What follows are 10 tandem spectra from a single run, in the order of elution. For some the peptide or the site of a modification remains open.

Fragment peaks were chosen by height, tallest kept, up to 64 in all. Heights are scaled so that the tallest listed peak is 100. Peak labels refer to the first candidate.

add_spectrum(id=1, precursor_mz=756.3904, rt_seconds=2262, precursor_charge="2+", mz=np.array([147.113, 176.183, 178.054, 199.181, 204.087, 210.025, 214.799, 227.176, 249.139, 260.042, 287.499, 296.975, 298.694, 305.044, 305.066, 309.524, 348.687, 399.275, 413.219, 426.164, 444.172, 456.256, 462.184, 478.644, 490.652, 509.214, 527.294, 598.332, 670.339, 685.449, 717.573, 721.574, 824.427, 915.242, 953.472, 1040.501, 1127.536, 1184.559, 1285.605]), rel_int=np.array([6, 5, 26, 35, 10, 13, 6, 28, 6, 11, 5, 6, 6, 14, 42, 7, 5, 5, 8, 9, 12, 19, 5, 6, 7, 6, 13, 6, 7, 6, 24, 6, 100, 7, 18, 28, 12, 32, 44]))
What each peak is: 199.18 -> a2+ | 227.18 -> b2+ | 456.26 -> y4+ | 527.29 -> y5+ | 598.33 -> y6+ | 670.34 -> b7-H2O+ | 824.43 -> y8+ | 953.47 -> y9+ | 1040.50 -> y10+ | 1127.54 -> y11+ | 1184.56 -> y12+ | 1285.61 -> y13+
Potential peptides: {"ILTGSSEPEAAP[Oxidation]APR": 0.35, "ILTGSSEPEAAPAP[Oxidation]R": 0.35}
Measured neutral mass: 1510.766 Da

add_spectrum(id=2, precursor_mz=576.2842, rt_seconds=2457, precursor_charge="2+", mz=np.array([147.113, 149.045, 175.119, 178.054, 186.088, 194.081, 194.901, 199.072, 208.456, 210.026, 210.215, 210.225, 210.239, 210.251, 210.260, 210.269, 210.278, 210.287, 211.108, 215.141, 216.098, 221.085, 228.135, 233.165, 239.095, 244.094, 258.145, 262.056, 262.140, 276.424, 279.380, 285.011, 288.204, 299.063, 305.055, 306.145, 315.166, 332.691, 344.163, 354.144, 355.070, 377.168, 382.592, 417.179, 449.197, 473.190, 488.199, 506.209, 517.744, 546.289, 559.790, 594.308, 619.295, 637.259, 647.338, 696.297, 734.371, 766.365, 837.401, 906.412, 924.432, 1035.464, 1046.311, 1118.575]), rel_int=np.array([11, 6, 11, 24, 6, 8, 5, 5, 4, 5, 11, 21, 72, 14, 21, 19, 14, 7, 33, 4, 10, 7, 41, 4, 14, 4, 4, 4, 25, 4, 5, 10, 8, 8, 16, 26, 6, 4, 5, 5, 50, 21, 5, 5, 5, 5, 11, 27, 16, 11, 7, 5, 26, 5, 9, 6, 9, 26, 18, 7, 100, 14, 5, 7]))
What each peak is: 147.11 -> y1+ | 211.11 -> b2-NH3+ | 216.10 -> int. QS | 228.14 -> b2+ | 262.14 -> y2+ | 306.15 -> int. SAF | 315.17 -> b3+ | 377.17 -> y3+ | 473.19 -> int. IEDD | 488.20 -> y4-H2O+ | 506.21 -> y4+ | 517.74 -> y9-H2O++ | 619.30 -> y5+ | 766.37 -> y6+ | 837.40 -> y7+ | 924.43 -> y8+ | 1035.46 -> y9-NH3+
Potential peptides: {"VQSAFIEDDK": 0.99}
Modified residues: none
Monoisotopic mass: 1150.5506 Da
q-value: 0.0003
Protein: Epididymis-specific alpha-mannosidase (Man2b2, O54782)
Measured neutral mass: 1150.554 Da

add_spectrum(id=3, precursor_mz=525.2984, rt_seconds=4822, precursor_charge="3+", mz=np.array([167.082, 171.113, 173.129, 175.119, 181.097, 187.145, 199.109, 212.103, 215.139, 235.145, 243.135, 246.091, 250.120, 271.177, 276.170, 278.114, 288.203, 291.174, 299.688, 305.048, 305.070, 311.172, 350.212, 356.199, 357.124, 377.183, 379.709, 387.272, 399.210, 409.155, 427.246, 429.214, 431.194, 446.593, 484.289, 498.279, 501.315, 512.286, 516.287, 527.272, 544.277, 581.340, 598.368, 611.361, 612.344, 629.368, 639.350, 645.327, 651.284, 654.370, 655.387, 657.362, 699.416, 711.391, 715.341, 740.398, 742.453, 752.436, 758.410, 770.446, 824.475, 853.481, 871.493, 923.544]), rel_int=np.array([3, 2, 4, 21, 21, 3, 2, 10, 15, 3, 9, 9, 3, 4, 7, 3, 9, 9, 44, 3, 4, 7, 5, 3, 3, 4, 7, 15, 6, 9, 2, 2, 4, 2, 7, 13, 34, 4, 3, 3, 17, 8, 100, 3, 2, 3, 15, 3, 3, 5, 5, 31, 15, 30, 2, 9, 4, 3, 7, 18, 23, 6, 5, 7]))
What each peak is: 175.12 -> y1+ | 215.14 -> a2+ | 243.14 -> b2+ | 356.20 -> y7++ | 377.18 -> int. NYV | 399.21 -> y3+ | 498.28 -> y4+ | 654.37 -> y6+ | 711.39 -> y7+ | 824.48 -> y8+ | 923.54 -> y9+
Potential peptides: {"LEKNYVLGGVVSHR via the M+3 peak": 0.98}
Modified residues: none
Monoisotopic mass: 1569.8627 Da
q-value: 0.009
Protein: Fibulin-1 (Fbln1, Q3TWK8)
Measured neutral mass: 1572.873 Da (M+3 peak)

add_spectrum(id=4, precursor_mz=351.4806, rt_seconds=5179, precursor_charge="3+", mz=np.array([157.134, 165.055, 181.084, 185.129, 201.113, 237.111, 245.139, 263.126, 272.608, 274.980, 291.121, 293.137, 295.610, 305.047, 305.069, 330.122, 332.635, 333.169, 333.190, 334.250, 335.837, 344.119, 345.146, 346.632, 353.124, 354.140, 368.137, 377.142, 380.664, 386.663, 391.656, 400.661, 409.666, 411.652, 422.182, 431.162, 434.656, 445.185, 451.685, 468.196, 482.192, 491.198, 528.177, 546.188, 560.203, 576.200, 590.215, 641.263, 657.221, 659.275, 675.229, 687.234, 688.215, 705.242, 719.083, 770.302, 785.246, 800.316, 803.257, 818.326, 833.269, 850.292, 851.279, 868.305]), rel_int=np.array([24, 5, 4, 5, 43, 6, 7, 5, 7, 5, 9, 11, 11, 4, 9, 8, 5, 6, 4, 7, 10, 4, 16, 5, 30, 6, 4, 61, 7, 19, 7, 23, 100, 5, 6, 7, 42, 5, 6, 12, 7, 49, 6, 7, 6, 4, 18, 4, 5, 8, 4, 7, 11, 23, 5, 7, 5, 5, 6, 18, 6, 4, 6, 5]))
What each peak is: 345.15 -> y5++ | 400.66 -> y6-H2O++ | 409.67 -> y6++ | 445.19 -> y7++ | 576.20 -> y4+ | 800.32 -> y6-H2O+ | 818.33 -> y6+
Potential peptides: {"YAELDFEK, carrying a calcium ion in place of two protons (+37.947 Da) at an undetermined site": 0.90}
Protein: Adhesion G protein-coupled receptor B1 (Adgrb1, Q3UHD1)
Measured neutral mass: 1051.420 Da

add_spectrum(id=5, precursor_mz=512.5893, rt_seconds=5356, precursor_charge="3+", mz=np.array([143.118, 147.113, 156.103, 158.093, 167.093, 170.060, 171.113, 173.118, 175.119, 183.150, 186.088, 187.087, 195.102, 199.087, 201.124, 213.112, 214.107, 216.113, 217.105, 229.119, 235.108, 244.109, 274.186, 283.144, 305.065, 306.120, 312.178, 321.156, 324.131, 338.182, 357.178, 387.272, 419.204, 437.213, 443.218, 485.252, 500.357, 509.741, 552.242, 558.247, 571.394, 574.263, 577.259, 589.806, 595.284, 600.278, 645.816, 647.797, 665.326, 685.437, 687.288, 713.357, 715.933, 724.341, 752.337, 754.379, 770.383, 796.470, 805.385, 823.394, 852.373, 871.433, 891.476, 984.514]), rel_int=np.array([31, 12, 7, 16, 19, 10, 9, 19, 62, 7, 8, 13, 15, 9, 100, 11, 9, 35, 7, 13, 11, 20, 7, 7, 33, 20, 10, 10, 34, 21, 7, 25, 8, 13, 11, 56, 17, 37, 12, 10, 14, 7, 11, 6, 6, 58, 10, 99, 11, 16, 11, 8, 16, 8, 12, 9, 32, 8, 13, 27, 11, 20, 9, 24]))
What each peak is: 143.12 -> int. GL-CO | 158.09 -> y1-NH3+ | 171.11 -> int. GL | 175.12 -> y1+ | 201.12 -> a2+ | 229.12 -> b2+ | 306.12 -> int. EH[Carbamidomethyl]-H2O | 321.16 -> y2-NH3+ | 324.13 -> int. EH[Carbamidomethyl] | 338.18 -> y2+ | 419.20 -> int. IEH[Carbamidomethyl]-H2O | 437.21 -> int. IEH[Carbamidomethyl] | 485.25 -> y3+ | 552.24 -> b4+ | 589.81 -> y9++ | 600.28 -> y4+ | 645.82 -> y10-NH3++ | 665.33 -> b5+ | 713.36 -> y5+ | 770.38 -> y6+ | 805.39 -> b7-H2O+ | 823.39 -> b7+ | 871.43 -> y7+ | 984.51 -> y8+
Potential peptides: {"DIEH[Carbamidomethyl]LTGLDFYR": 0.65, "[Carbamidomethyl]-DIEHLTGLDFYR": 0.05}
Measured neutral mass: 1534.746 Da

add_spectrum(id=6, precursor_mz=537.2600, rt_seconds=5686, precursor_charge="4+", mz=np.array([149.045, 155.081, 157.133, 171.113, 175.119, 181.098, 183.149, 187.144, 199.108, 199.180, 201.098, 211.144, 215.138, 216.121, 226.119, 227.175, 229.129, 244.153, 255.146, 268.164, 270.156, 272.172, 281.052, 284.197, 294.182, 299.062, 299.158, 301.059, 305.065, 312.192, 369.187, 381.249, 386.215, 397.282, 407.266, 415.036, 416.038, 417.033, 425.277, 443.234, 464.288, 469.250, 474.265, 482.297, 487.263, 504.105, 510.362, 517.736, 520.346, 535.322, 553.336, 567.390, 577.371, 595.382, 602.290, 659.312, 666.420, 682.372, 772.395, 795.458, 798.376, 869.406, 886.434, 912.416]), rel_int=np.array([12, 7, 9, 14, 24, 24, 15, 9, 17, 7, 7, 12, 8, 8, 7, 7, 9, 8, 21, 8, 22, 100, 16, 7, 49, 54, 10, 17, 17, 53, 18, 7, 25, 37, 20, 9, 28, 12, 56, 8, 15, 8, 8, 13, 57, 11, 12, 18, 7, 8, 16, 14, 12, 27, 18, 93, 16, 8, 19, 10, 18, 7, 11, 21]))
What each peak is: nothing assigned
Potential peptides: no confident match
Measured neutral mass: 2145.011 Da

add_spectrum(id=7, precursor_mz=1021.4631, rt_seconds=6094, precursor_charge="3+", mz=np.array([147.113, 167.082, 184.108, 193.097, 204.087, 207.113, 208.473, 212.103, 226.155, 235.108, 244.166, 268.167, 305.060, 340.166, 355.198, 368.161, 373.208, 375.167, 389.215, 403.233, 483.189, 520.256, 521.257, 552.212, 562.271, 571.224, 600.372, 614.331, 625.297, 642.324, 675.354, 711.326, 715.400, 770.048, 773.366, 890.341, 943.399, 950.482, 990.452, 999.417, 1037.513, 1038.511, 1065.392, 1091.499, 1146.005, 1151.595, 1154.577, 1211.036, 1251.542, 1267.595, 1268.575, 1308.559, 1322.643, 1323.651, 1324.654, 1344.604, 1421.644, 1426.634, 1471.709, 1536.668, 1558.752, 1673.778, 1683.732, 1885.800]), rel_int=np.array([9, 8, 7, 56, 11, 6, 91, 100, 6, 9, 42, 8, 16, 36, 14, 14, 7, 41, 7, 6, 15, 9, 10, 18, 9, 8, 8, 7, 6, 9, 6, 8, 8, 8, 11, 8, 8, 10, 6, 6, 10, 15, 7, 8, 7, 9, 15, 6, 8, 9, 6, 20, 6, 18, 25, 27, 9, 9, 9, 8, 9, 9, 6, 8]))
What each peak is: 147.11 -> y1+ | 184.11 -> a2+ | 212.10 -> b2+ | 226.16 -> y2-H2O+ | 244.17 -> y2+ | 268.17 -> int. PGI | 355.20 -> y3-H2O+ | 373.21 -> y3+ | 375.17 -> b3+ | 562.27 -> int. PGIMY | 600.37 -> y5+ | 614.33 -> a6+ | 625.30 -> b6-NH3+ | 642.32 -> b6+ | 675.35 -> int. PGIMYL | 711.33 -> y12++ | 715.40 -> y6+ | 773.37 -> b7+ | 943.40 -> y16++ | 990.45 -> y8+ | 1091.50 -> y9+ | 1211.04 -> y20++ | 1251.54 -> y10+ | 1308.56 -> y11+ | 1344.60 -> y23++ | 1421.64 -> y12+ | 1536.67 -> y13+ | 1683.73 -> y14+ | 1885.80 -> y16+
Potential peptides: {"PNYPGIMYLQSDFDLGC[Carbamidomethyl]TC[Carbamidomethyl]DDKVEPK": 0.99}
Modified residues: carbamidomethylation on C17 and carbamidomethylation on C19
Monoisotopic mass: 3061.3507 Da
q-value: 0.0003
Protein: Autotaxin (Enpp2, Q9R1E6)
Measured neutral mass: 3061.367 Da

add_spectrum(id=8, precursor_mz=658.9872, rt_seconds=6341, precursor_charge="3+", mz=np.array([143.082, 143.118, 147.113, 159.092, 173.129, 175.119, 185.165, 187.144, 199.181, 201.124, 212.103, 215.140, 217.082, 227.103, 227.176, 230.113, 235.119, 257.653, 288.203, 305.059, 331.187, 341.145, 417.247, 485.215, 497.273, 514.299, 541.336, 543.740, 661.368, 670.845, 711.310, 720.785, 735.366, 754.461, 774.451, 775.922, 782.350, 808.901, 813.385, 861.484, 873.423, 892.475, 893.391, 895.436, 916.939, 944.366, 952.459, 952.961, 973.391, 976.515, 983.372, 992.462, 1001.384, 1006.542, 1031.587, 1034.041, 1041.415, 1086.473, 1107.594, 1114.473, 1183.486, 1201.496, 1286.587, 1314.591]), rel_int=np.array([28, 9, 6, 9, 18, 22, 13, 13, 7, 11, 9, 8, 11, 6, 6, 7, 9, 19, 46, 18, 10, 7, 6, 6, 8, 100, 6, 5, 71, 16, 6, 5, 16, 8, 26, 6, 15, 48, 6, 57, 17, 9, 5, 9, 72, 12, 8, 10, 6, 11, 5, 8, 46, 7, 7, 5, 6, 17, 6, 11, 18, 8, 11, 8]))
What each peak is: 143.08 -> b2+ | 173.13 -> int. IS-CO | 175.12 -> y1+ | 201.12 -> int. IS | 212.10 -> b3-H2O+ | 217.08 -> int. SE | 227.10 -> int. PE | 230.11 -> b3+ | 257.65 -> y4++ | 288.20 -> y2+ | 331.19 -> y5++ | 341.15 -> b4-H2O+ | 417.25 -> y3+ | 497.27 -> y4-NH3+ | 514.30 -> y4+ | 661.37 -> y5+ | 670.85 -> y12++ | 735.37 -> y13++ | 774.45 -> y6+ | 808.90 -> y14++ | 861.48 -> y7+ | 873.42 -> y15++ | 916.94 -> y16++ | 944.37 -> b9+ | 952.46 -> y17++ | 952.96 -> y17++ iso1 | 973.39 -> a10+ | 983.37 -> b10-H2O+ | 1001.38 -> b10+ | 1031.59 -> y9+ | 1086.47 -> a11+ | 1114.47 -> b11+ | 1183.49 -> b12-H2O+ | 1201.50 -> b12+ | 1286.59 -> a13+ | 1314.59 -> b13+
Potential peptides: {"AASEFESAEGISLFPELR, carrying a sodium ion in place of a proton (+21.982 Da) at an undetermined site": 0.90}
Protein: Calsyntenin-1 (Clstn1, Q9EPL2)
Measured neutral mass: 1973.940 Da

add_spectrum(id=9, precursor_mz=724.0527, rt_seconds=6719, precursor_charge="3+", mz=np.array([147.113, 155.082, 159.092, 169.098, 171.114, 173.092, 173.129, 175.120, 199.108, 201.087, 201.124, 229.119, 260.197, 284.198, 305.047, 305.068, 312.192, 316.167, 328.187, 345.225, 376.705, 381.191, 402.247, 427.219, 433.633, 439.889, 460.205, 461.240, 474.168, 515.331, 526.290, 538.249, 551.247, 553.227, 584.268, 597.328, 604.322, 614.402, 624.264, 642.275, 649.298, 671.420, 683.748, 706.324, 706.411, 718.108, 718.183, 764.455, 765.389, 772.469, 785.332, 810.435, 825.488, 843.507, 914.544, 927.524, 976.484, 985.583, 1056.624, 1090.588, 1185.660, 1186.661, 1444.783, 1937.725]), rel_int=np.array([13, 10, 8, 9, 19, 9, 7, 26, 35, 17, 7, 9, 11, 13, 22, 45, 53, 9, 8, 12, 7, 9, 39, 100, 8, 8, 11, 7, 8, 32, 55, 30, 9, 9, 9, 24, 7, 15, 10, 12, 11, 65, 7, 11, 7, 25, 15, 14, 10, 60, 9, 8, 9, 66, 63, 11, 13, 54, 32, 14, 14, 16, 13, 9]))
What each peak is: 155.08 -> int. AT-H2O | 171.11 -> a2+ | 173.09 -> int. AT | 175.12 -> y1+ | 199.11 -> b2+ | 201.09 -> int. AE | 201.12 -> int. LD-CO | 229.12 -> int. LD | 284.20 -> a3+ | 312.19 -> b3+ | 328.19 -> int. VLD | 345.23 -> y3+ | 402.25 -> y4+ | 427.22 -> b4+ | 515.33 -> y5+ | 526.29 -> b5+ | 597.33 -> b6+ | 614.40 -> y6+ | 671.42 -> y7+ | 772.47 -> y8+ | 843.51 -> y9+ | 914.54 -> y10+ | 985.58 -> y11+ | 1056.62 -> y12+ | 1185.66 -> y13+ | 1186.66 -> y13+ iso1 | 1444.78 -> y16+
Potential peptides: {"[Formyl]-AVLDVAETGTEAAAATGVIGGIR": 0.85}
Modified residues: formylation on the N-terminus
Monoisotopic mass: 2169.1277 Da
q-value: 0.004
Protein: Serine protease inhibitor A3K (Serpina3k, P07759)
Measured neutral mass: 2169.136 Da

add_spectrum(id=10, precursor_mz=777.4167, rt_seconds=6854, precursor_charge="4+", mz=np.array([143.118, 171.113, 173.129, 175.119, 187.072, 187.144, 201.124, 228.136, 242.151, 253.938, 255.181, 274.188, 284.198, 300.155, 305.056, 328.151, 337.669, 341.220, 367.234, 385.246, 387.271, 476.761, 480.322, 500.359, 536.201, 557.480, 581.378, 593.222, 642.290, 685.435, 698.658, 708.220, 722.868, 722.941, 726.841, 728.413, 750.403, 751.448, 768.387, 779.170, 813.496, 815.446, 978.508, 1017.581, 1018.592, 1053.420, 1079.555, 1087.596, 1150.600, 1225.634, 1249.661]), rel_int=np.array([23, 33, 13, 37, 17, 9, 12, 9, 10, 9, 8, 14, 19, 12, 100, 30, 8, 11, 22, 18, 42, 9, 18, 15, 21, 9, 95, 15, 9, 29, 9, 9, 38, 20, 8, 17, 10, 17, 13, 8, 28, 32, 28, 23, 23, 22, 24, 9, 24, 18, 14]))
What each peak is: 143.12 -> a2+ | 171.11 -> b2+ | 173.13 -> int. TV-CO | 175.12 -> y1+ | 201.12 -> int. TV | 228.14 -> int. QV | 242.15 -> int. LQ | 274.19 -> y2+ | 284.20 -> b3+ | 341.22 -> int. VLQ | 367.23 -> b4-H2O+ | 385.25 -> b4+ | 387.27 -> y3+ | 480.32 -> b5-H2O+ | 581.38 -> y5+ | 728.41 -> y6+ | 751.45 -> y7-CH4SO+ | 815.45 -> y7+ | 978.51 -> y8+ | 1079.56 -> y9+ | 1150.60 -> y10+ | 1249.66 -> y11+
Potential peptides: {"AVLTIDETGTEAAAATVLQVATYSM[Oxidation]PPIVR via the M+2 peak": 0.90}
Modified residues: oxidation on M25
Monoisotopic mass: 3103.6111 Da
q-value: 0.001
Protein: Alpha-1-antitrypsin 1-4 (Serpina1d, Q00897)
Measured neutral mass: 3105.638 Da (M+2 peak)

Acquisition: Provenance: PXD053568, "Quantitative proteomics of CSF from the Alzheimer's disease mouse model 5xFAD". The specimen is from Mus musculus. The study tests how amyloid pathology in the 5xFAD Alzheimer's disease mouse model changes the cerebrospinal fluid proteome, using an improved CSF collection method. CSF from 7-month-old 5xFAD mice and wild-type littermates (n = 5 each) was analysed by label-free LC-MS/MS with both data-dependent and data-independent acquisition. 5 µL CSF digested with LysC/trypsin in ammonium bicarbonate with deoxycholate, reduced and alkylated, STAGE-tip C18 desalting; EASY-nLC 1000, 120 min gradient, Q Exactive HF, DDA and DIA; label-free quantification. Sample conditions: material: cerebrospinal fluid. Proteolysis was carried out with trypsin. Mass spectrometer: Q Exactive HF. Fragmentation method: HCD.